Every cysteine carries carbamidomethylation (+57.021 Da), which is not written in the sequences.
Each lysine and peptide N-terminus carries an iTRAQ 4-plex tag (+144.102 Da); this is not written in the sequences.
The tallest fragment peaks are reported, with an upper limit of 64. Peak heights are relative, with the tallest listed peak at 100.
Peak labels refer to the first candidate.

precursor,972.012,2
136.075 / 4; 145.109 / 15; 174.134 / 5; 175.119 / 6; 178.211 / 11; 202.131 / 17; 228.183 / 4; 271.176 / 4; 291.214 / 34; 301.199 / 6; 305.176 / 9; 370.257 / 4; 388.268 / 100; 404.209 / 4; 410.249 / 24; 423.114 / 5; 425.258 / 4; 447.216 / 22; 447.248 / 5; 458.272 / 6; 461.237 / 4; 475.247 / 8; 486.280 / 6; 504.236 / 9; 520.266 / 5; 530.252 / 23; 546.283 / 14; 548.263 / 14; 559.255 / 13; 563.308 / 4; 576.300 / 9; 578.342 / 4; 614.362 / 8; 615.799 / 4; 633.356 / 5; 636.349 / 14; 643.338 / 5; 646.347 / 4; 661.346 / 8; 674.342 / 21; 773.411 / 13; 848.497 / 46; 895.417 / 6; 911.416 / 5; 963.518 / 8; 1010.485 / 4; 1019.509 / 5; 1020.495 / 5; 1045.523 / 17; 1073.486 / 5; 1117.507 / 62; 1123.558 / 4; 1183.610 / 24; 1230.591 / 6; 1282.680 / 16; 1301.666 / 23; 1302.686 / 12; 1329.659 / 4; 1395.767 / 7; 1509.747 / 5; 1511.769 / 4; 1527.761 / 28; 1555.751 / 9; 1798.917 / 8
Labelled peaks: 291.214 [y1 +K]; 388.268 [y2 +P]; 614.362 [y4 +PE]; 963.518 [y7 +D(na)LV]; 1183.610 [y9 +GY]; 1282.680 [y10 +V]; 1395.767 [y11 +L]; 202.131 [b1 +G]; 447.216 [b3 +MN]; 548.263 [b4 +T]; 661.346 [b5 +L]; 1117.507 [b9]; 1230.591 [b10 +L]; 1329.659 [b11 +V]; 1555.751 [b13 +PE]; 370.257 [y2-H2O]; 530.252 [b4-H2O]; 643.338 [b5-H2O]; 174.134 [a1]; 305.176 [a2]; 520.266 [a4]; 1301.666 [a11]; 1527.761 [a13]; 136.075 [imm Y]; 145.109 [intact tag]
Putative IDs:
* GMNTLVGYDLVPEPK plus a sodium ion in place of a proton (+21.982 Da), site not determined, probable
Protein: Cytochrome c oxidase subunit 5A, mitochondrial (Cox5a, P12787)
Species: Mus musculus
Measured neutral mass: 1942.009 Da

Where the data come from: Derived from Mus musculus. Experimental condition: material: sperm; itraq mix: Cmtm4 knockout and wild type. Protease used: trypsin. Spectra from Q Exactive.